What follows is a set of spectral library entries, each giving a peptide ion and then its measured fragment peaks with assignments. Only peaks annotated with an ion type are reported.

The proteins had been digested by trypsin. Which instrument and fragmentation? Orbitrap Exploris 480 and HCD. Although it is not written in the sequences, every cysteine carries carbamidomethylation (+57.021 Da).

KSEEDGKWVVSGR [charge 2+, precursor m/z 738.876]
101.107: 9 <a1+>; 175.119: 9 <y1+>; 198.123: 5 <b2-H2O+>; 216.134: 7 <b2+>;
217.082: 4 <SE internal>; 232.140: 7 <y2+>; 319.170: 22 <y3+>; 345.176: 10 <b3+>;
418.239: 24 <y4+>; 474.218: 8 <b4+>; 517.309: 22 <y5+>; 566.791: 5 <y10++>;
589.240: 32 <b5+>; 622.302: 7 <y11-H2O++>; 631.312: 24 <y11++>; 665.822: 13 <y12-H2O++>;
674.826: 75 <y12++>; 703.386: 54 <y6+>; 729.868: 81 <prec-H2O++>; 730.364: 100 <prec-NH3++>;
774.360: 24 <b7+>; 831.485: 9 <y7+>; 888.504: 59 <y8+>; 942.430: 5 <b8-H2O+>;
960.438: 7 <b8+>; 1003.530: 33 <y9+>; 1059.507: 12 <b9+>; 1132.574: 26 <y10+>;
1158.573: 14 <b10+>; 1261.615: 21 <y11+>; 1330.634: 5 <y12-H2O+>; 1331.617: 4 <y12-NH3+>;
1348.645: 43 <y12+>
Est. probability: 0.99

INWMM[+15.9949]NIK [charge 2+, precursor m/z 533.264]
104.053: 13 <imm M>; 129.102: 61 <y1-H2O+>; 130.086: 20 <y1-NH3+>; 147.113: 42 <y1+>;
159.093: 15 <imm W>; 200.139: 100 <a2+>; 211.107: 13 <b2-NH3+>; 228.134: 40 <b2+>;
521.272: 13 <y4+>; 652.314: 25 <y5+>; 774.399: 26 <y6-CH4SO+>; 888.435: 16 <y7-CH4SO+>;
935.411: 12 <y7-NH3+>; 952.439: 34 <y7+>
Est. probability: 0.95
Other candidates: INWM[+15.9949]MNIK [0.05]

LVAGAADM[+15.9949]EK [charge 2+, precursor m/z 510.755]
101.071: 6 <AG-CO internal>; 102.055: 5 <imm E>; 104.053: 4 <imm M>; 129.066: 4 <AG internal>;
129.102: 61 <y1-H2O+>; 130.086: 10 <y1-NH3+>; 143.118: 4 <VA-CO internal>; 147.113: 20 <y1+>;
171.113: 6 <VA internal>; 185.164: 100 <a2+>; 213.159: 42 <b2+>; 276.158: 4 <y2+>;
423.190: 7 <y3+>; 538.215: 5 <y4+>; 673.313: 9 <y7-CH4SO+>; 680.287: 7 <y6+>;
737.312: 28 <y7+>; 744.349: 44 <y8-CH4SO+>; 790.339: 4 <y8-H2O+>; 808.349: 93 <y8+>;
843.415: 4 <y9-CH4SO+>; 907.414: 12 <y9+>
Est. probability: 0.99

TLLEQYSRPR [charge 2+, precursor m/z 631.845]
101.071: 14 <imm Q>; 136.076: 19 <imm Y>; 175.119: 36 <y1+>; 187.144: 100 <a2+>;
215.139: 96 <b2+>; 272.171: 44 <y2+>; 328.223: 18 <b3+>; 403.717: 38 <y6++>;
468.239: 18 <y7++>; 498.280: 17 <y4-NH3+>; 524.779: 43 <y8++>; 567.316: 17 <b5-H2O+>;
622.838: 84 <prec-H2O++>; 661.341: 26 <y5-NH3+>; 678.370: 19 <y5+>; 789.403: 33 <y6-NH3+>;
918.443: 43 <y7-NH3+>; 935.465: 31 <y7+>; 991.526: 27 <b8+>; 1031.527: 44 <y8-NH3+>;
1048.552: 18 <y8+>
Est. probability: 0.99